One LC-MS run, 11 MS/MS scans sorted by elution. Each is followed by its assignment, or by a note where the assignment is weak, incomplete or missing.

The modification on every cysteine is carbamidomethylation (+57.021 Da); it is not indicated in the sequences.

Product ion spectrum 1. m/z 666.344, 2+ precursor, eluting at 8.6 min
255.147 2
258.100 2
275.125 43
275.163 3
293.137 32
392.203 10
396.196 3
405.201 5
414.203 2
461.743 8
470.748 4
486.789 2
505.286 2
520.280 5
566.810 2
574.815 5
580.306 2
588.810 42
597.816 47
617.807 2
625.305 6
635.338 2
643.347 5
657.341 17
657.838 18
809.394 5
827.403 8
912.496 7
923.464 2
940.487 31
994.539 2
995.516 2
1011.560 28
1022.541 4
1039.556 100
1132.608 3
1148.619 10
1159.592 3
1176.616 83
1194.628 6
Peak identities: 293.137 [y2 +HH], 392.203 [y3 +V], 505.286 [y4 +I], 625.305 [b6], 827.403 [b8 +TT], 414.203 [b8(2+)], 940.487 [b9 +I], 470.748 [b9(2+)], 1039.556 [b10 +V], 520.280 [b10(2+)], 1176.616 [b11 +H], 588.810 [b11(2+)], 275.125 [y2-H2O], 809.394 [b8-H2O], 405.201 [b8-H2O(2+)], 923.464 [b9-NH3], 461.743 [b9-H2O(2+)], 1159.592 [b11-NH3], 912.496 [a9], 1011.560 [a10], 1148.619 [a11], 657.341 [parent-H2O(2+)], 657.838 [parent-NH3(2+)]
First choice: RGQGPETTIVHH (85%)
Backbone bonds with an ion: 5 of 11 | Stretches of unproven order: R1-E6

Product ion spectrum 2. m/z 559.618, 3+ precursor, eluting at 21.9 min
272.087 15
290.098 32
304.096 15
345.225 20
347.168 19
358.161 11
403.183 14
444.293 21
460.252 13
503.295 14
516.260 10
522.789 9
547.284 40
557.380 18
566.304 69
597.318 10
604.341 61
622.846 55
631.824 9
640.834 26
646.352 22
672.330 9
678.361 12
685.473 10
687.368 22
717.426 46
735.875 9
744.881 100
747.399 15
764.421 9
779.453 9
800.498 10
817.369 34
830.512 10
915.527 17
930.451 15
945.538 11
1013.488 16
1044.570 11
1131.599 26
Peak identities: 347.168 [y3 +N(deam)GR], 460.252 [y4 +L], 547.284 [y5 +S], 646.352 [y6 +V], 747.399 [y7 +T], 817.369 [b7], 930.451 [b8 +L], 1013.488 [b9-H2O]
First choice: TRTEVDDLTVSLN(deam)GR (80%)

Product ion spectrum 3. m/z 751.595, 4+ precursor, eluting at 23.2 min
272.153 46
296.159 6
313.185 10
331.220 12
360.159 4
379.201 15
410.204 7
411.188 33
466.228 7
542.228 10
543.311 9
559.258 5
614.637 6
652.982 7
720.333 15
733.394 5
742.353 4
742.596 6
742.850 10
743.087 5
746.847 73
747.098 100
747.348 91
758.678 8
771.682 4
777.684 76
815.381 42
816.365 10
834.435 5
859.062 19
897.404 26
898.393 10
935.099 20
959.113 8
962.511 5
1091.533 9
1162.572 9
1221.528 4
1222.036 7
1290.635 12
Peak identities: 331.220 [y2 +RR], 272.153 [y4(2+) +PD], 379.201 [y6(2+) +VD], 614.637 [y16(3+)], 652.982 [y17(3+) +D], 720.333 [y19(3+) +SD], 758.678 [y20(3+) +D], 777.684 [y21(3+) +G], 815.381 [y22(3+) +L], 859.062 [y23(3+) +M], 897.404 [y24(3+) +D], 935.099 [y25(3+) +L], 313.185 [b3 +QAL], 559.258 [b5 +DM], 296.159 [b3-NH3], 410.204 [b4-H2O], 411.188 [b4-NH3], 542.228 [b5-NH3], 1221.528 [b23-H2O(2+)], 1222.036 [b23-NH3(2+)], 746.847 [parent-H2O(4+)], 747.098 [parent-NH3(4+)], 360.159 [internal-LDM], 747.348 [parent-NH3(4+) isotope]
First choice: QALDMLGDSDDFNRGLHSTGDVDPDRR with an M+1 precursor (75%) / QALDMLGDSDDFN(deam)RGLHSTGDVDPDRR (15%)
The 1 Da shift has two readings: isotope or deamidation.

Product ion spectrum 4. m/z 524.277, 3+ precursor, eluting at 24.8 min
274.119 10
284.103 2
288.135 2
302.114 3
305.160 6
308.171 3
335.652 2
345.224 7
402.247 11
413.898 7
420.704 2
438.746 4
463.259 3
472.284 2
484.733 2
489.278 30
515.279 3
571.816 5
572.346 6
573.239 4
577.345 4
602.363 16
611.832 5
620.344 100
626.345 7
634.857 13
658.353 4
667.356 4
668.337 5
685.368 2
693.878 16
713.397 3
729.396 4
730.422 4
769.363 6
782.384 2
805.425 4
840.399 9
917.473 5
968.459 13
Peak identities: 345.224 [y3 +GLR], 402.247 [y4 +G], 489.278 [y5 +S], 602.363 [y6 +L], 730.422 [y7 +Q], 577.345 [y11(2+)], 634.857 [y12(2+) +D], 302.114 [b2 +DW], 573.239 [b4 +DR], 335.652 [b5(2+) +P], 769.363 [b6 +V], 840.399 [b7 +A], 420.704 [b7(2+)], 968.459 [b8 +Q], 484.733 [b8(2+)], 713.397 [y7-NH3], 626.345 [y12-NH3(2+)], 284.103 [b2-H2O], 274.119 [a2]
First choice: DWDRPVAQLSGGLR with an M+1 precursor (99%)
Backbone bonds with an ion: 10 of 13 | Stretches of unproven order: D1-W2, G12-R14

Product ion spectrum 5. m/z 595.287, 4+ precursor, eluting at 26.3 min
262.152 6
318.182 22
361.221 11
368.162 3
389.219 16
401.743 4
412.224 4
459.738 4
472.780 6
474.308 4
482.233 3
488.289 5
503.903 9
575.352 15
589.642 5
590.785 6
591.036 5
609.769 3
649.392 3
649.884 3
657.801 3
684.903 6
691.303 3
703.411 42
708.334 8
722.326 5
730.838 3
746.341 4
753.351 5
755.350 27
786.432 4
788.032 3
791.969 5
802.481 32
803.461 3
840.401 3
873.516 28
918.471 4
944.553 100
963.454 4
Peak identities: 708.334 [y6], 918.471 [y8 +PL], 459.738 [y8(2+)], 755.350 [y13(2+)], 840.401 [y15(2+) +AV], 609.769 [b11(2+)], 730.838 [b13(2+) +LE], 691.303 [y6-NH3], 746.341 [y13-H2O(2+)], 753.351 [b7-NH3], 657.801 [b12-NH3(2+)], 722.326 [b13-NH3(2+)], 590.785 [parent-H2O(4+)], 591.036 [parent-NH3(4+)]
First choice: QQGQKEAVPVDLEPLGNDQFK + a calcium ion in place of two protons (+37.947 Da) (site open) (40%)

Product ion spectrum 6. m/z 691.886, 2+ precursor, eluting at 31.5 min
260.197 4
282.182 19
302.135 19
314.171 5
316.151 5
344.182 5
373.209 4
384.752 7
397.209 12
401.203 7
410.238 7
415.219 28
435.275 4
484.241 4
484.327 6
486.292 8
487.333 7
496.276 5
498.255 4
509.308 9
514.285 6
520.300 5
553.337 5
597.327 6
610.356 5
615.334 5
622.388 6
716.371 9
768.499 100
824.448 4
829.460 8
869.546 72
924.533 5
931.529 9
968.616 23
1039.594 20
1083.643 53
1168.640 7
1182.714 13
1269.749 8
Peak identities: 716.371 [y7], 829.460 [y8 +I], 1039.594 [y10 +PI], 520.300 [y10(2+)], 1168.640 [y11 +E], 344.182 [b3 +TIE], 924.533 [y9-H2O]
First choice: TIEPIISAAWGKP (75%)

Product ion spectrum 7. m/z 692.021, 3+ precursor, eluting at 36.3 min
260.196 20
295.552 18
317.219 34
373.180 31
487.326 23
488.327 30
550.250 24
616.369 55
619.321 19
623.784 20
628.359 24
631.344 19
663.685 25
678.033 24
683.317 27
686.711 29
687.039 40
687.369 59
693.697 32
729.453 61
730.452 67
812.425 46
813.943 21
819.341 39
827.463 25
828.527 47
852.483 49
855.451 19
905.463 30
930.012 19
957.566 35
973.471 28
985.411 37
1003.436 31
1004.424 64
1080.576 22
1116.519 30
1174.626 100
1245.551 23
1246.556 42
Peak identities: 317.219 [y3 +IGK], 487.326 [y5 +GL], 616.369 [y6 +E], 729.453 [y7 +I], 828.527 [y8 +V], 957.566 [y9 +E], 819.341 [b7], 1245.551 [b11], 985.411 [b9-H2O], 730.452 [y7 isotope], 1246.556 [b11 isotope]
First choice: TDDMREAPSIEVIEGLIGK with an M+1 precursor (90%)
Backbone bonds with an ion: 7 of 18 | Stretches of unproven order: T1-A7, P8-I10, G15-L16, I17-K19

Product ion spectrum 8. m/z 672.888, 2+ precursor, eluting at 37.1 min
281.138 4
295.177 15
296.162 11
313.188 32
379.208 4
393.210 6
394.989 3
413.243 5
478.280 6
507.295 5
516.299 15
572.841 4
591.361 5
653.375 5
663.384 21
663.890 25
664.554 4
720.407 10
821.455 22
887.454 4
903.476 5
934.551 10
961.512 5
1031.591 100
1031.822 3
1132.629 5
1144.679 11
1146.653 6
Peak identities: 379.208 [y3 +FGR], 478.280 [y4 +V], 591.361 [y5 +I], 720.407 [y6 +E], 821.455 [y7 +T], 1031.591 [y9 +PL], 516.299 [y9(2+)], 1144.679 [y10 +L], 572.841 [y10(2+)], 313.188 [b3 +QAL], 507.295 [y9-H2O(2+)], 295.177 [b3-H2O], 296.162 [b3-NH3], 393.210 [b4-NH3], 663.384 [parent-H2O(2+)], 663.890 [parent-H2O(2+) isotope]
First choice: QALPLTEIVFGR with an M+1 precursor (99%)
Backbone bonds with an ion: 7 of 11 | Stretches of unproven order: Q1-A2, P4-L5, F10-R12

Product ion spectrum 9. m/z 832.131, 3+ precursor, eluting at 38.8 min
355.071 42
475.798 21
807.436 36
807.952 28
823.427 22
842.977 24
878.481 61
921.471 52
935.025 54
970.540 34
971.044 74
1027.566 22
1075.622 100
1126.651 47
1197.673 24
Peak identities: 807.436 [y15(2+)], 878.481 [y17(2+) +AA], 935.025 [y18(2+) +L], 970.540 [y19(2+) +A], 1075.622 [y21(2+) +PL], 1027.566 [b10], 971.044 [y19(2+) isotope]
First choice: ELTPLALAAFDRQIAGAVAEPALR with an M+1 precursor (90%)
Backbone bonds with an ion: 6 of 23 | Stretches of unproven order: E1-T3, P4-L5, D11-R24

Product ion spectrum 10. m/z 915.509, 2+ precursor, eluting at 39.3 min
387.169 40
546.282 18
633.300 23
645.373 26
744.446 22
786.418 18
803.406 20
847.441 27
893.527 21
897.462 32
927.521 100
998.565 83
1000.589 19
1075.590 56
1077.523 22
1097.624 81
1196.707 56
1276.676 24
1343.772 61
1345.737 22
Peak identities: 927.521 [y9], 998.565 [y10 +A], 1097.624 [y11 +V], 1196.707 [y12 +V], 1343.772 [y13 +F], 387.169 [b3 +WAE], 633.300 [b5 +VF]
First choice: WAEVFVVAPATADLLAR with an M+1 precursor (90%)
Backbone bonds with an ion: 6 of 16 | Stretches of unproven order: W1-E3, P9-R17

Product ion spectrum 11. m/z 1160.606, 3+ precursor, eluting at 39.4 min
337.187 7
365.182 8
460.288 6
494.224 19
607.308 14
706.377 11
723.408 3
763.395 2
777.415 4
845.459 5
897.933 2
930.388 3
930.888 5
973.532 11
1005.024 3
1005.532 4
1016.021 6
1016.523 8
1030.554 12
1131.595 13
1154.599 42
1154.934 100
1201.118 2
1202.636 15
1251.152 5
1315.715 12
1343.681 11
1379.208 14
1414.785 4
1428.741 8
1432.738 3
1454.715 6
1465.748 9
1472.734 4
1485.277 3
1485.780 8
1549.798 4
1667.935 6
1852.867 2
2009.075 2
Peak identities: 460.288 [y4], 763.395 [y7 +TSD], 973.532 [y9 +PL], 1030.554 [y10 +G], 1131.595 [y11 +T], 1202.636 [y12 +A], 1315.715 [y13 +I], 1414.785 [y14 +V], 1667.935 [y17 +GPV], 1016.021 [y20(2+) +PE(na)D], 1201.118 [y23(2+) +EQL], 1343.681 [y26(2+) +GEV], 1379.208 [y27(2+) +A], 1428.741 [y28(2+) +V], 1485.277 [y29(2+) +L], 1549.798 [y30(2+) +E], 723.408 [b7], 365.182 [b4-NH3], 494.224 [b5-NH3], 607.308 [b6-NH3], 706.377 [b7-NH3], 777.415 [b8-NH3], 1432.738 [b14-NH3], 1852.867 [b18-NH3], 1154.599 [parent-H2O(3+)], 1154.934 [parent-NH3(3+)], 1016.523 [y20(2+) isotope], 1485.780 [y29(2+) isotope]
First choice: QPGVELVAGEVEQLPEDGPVVIATGPLTSDALTR, carrying a sodium ion in place of a proton (+21.982 Da) at an undetermined site (40%)

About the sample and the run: Sample from Myxococcus xanthus DK 1622. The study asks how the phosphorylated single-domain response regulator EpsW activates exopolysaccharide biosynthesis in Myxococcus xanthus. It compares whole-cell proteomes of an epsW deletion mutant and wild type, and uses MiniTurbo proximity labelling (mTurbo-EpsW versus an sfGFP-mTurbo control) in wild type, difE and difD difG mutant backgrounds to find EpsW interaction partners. Sample details: strain: DK1622 background; material: cells. Cleaved with trypsin. Instrument = Orbitrap Exploris 480; fragmentation = HCD.